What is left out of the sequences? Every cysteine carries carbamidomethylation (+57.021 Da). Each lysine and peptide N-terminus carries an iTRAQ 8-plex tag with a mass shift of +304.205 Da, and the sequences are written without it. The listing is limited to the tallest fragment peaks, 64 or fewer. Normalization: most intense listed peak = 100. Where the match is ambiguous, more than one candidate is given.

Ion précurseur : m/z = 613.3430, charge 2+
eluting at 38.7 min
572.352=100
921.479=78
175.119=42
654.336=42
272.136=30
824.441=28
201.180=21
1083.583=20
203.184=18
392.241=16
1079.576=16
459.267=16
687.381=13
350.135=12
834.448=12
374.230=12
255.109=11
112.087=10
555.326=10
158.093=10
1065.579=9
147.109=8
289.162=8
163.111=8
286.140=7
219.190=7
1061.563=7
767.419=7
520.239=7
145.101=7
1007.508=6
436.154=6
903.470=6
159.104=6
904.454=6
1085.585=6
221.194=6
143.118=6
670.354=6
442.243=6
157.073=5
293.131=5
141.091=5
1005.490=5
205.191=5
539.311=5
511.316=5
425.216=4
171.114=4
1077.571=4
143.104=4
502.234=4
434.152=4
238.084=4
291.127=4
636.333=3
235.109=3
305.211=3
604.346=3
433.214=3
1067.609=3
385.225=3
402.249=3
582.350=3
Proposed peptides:
1. SFDLGINR | 99%
Molecular formula: C47[13C]7H88N15[15N]O16
Precursor error: -4.5 ppm
Cleavages seen: 7 of 7
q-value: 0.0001
Neutral mass: 1224.671 Da
Order taken from the database: none
Fragment annotation:
572.352=100 "y5"
921.479=78 "unassigned"
175.119=42 "y1"
654.336=42 "b3"
272.136=30 "y2-NH3"
824.441=28 "b5"
201.180=21 "unassigned"
1083.583=20 "unassigned"
203.184=18 "unassigned"
392.241=16 "b1"
1079.576=16 "unassigned"
459.267=16 "y4"
687.381=13 "y6"
350.135=12 "unassigned"
834.448=12 "y7"
374.230=12 "unassigned"
255.109=11 "unassigned"
112.087=10 "immonium R-NH3"
555.326=10 "y5-NH3"
158.093=10 "y1-NH3"
1065.579=9 "unassigned"
147.109=8 "unassigned"
289.162=8 "y2"
163.111=8 "unassigned"
286.140=7 "int. DLG"
219.190=7 "unassigned"
1061.563=7 "unassigned"
767.419=7 "b4"
520.239=7 "unassigned"
145.101=7 "unassigned"
1007.508=6 "unassigned"
436.154=6 "unassigned"
903.470=6 "unassigned"
159.104=6 "unassigned"
904.454=6 "unassigned"
1085.585=6 "unassigned"
221.194=6 "unassigned"
143.118=6 "int. LG-CO"
670.354=6 "y6-NH3"
442.243=6 "y4-NH3"
157.073=5 "unassigned"
293.131=5 "unassigned"
141.091=5 "unassigned"
1005.490=5 "unassigned"
205.191=5 "unassigned"
539.311=5 "b2"
511.316=5 "a2"
425.216=4 "unassigned"
171.114=4 "int. LG"
1077.571=4 "unassigned"
143.104=4 "unassigned"
502.234=4 "unassigned"
434.152=4 "unassigned"
238.084=4 "unassigned"
291.127=4 "unassigned"
636.333=3 "b3-H2O"
235.109=3 "unassigned"
305.211=3 "tag ion"
604.346=3 "parent-H2O^2"
433.214=3 "unassigned"
1067.609=3 "unassigned"
385.225=3 "y3-NH3"
402.249=3 "y3"
582.350=3 "unassigned"

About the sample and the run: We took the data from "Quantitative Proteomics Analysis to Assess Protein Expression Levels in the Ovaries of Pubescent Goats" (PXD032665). Species sampled: Capra hircus. Enzyme: trypsin. Instrument = Q Exactive HF.